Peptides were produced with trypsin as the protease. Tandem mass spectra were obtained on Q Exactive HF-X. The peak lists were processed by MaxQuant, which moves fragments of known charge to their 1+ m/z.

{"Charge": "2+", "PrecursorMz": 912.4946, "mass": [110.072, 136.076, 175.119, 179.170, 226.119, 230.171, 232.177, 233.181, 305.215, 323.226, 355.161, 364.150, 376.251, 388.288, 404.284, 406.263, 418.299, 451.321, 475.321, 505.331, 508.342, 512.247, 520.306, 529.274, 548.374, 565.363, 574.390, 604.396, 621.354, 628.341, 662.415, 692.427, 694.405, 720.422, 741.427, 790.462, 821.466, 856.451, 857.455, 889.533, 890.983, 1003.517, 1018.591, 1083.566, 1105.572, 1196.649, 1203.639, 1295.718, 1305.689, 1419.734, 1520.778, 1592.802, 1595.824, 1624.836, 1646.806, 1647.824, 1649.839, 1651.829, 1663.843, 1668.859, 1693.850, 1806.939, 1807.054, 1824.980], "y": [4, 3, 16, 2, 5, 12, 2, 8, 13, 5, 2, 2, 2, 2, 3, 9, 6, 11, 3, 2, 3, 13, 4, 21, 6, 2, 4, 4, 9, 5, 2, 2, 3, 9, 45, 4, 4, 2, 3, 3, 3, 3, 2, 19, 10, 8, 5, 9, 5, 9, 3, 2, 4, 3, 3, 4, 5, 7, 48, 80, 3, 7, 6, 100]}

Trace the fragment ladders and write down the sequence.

Converting the precursor at m/z 912.4946 (2+) to neutral mass gives 1822.975 Da.

y series, read from the C-terminus, starting from water plus a proton (19.018):
y1 175.119: +156.101 = R
y ion 529.274: +354.155 = residues not identified by this step
y ion 628.341: +99.067 = V
y ion 741.427: +113.086 = L/I
y ion 856.451: +115.024 = D
y ion 1003.517: +147.066 = F
y ion 1203.639: +200.122 = a gap, perhaps L/I + S, or T + V
Going from the last y ion to the whole peptide (MH+): 620.34 = a gap, perhaps C(+57.02) + R, after taking off the terminal +304.21

Series: b; read from: N-terminus; start: a proton (1.007):
b1 406.263: +405.256 = T with the terminal +304.21
b2 520.306: +114.043 = N
b3 621.354: +101.048 = T
b4 720.422: +99.068 = V
b5 821.466: +101.044 = T
b7 1083.566: +262.100 = a gap, perhaps D + F, or M + M
b8 1196.649: +113.083 = L/I
b9 1295.718: +99.069 = V

So far the sequence reads [TMTpro]-TNTVTFDLV[gap 354.155]R, with masses in place of the unread parts. Mass does not tell L from I, so L stands for either.

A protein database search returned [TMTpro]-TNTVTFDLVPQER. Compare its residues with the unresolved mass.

354.155 Da is PQE, whose residues add up to 354.154.
The whole peptide comes to 1822.975 Da, against 1822.975 measured.

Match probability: 0.99
Peak assignments: 741.43 -> y6, 529.27 -> y4, 1083.57 -> b7, 175.12 -> y1, 305.22 -> intact tag, 512.25 -> y4-NH3, 720.42 -> b4, 1295.72 -> b9, 406.26 -> b1, 621.35 -> b3, 1196.65 -> b8, 1203.64 -> y10, 628.34 -> y5, 821.47 -> b5, 520.31 -> b2, 1003.52 -> y8, 692.43 -> a4, 364.15 -> int. TFD, 355.16 -> int. PQE, 856.45 -> y7